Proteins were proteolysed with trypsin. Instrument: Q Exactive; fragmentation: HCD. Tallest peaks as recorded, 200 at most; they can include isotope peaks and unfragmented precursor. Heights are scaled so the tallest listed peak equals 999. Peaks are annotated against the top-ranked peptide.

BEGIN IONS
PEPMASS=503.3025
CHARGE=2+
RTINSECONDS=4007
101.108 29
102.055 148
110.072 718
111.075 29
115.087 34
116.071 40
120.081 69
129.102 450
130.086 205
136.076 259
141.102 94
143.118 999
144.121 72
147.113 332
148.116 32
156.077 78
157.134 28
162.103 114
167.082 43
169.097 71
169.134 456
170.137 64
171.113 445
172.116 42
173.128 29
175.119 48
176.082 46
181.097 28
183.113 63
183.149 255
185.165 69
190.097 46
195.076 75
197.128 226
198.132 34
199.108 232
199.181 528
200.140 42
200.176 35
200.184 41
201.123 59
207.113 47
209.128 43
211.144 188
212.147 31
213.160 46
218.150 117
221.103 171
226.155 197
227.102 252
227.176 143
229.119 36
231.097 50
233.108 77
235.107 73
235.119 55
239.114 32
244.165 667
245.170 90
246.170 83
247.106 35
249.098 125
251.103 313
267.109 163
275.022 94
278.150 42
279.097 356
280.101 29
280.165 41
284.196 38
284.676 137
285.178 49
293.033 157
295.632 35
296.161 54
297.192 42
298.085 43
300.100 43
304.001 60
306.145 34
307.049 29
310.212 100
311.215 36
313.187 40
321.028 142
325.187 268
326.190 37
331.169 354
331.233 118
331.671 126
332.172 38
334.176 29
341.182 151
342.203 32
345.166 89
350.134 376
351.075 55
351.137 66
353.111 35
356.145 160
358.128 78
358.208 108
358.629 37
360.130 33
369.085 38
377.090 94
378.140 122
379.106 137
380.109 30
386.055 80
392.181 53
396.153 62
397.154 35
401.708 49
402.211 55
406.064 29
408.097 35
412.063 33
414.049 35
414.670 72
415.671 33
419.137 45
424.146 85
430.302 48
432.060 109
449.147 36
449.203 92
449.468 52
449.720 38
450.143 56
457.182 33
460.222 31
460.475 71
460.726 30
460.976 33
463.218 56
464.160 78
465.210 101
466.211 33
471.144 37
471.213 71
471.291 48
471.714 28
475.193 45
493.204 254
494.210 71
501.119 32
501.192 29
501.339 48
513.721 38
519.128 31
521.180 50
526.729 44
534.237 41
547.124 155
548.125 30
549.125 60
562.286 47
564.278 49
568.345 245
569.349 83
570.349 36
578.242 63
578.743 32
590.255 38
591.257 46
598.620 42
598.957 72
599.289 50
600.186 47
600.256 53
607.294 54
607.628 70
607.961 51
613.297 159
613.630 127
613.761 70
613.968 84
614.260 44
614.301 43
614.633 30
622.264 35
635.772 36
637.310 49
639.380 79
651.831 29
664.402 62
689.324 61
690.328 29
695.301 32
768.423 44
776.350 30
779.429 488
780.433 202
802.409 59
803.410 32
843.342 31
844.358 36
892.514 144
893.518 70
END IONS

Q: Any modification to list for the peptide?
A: None.

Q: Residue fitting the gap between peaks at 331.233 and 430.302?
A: The gap amounts to 99.069; the matching residue is valine (V) at residue mass 99.068.

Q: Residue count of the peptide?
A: A total of 9 residues.

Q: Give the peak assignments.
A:
mz,ion
101.108,Imm-K
129.102,y1-H2O+
130.086,y1-NH3+
136.076,Imm-Y
147.113,y1+
148.116,y1+ iso1
199.181,a2+
200.140,y2-H2O+
200.184,a2+ iso1
201.123,y2-NH3+
218.150,y2+
227.176,b2+
331.233,y3+
342.203,b3+
430.302,y4+
501.339,y5+
664.402,y6+
779.429,y7+
780.433,y7+ iso1
892.514,y8+
893.518,y8+ iso1

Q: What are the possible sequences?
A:
  ILDYAVLAK (confident)

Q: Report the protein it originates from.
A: Bm9752 (Bm9752, A0A0H5SJW8), residues 74 to 82.

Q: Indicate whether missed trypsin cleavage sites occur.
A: Zero.

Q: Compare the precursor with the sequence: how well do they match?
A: The calculated m/z is 503.3026, so the error is -0.2 ppm.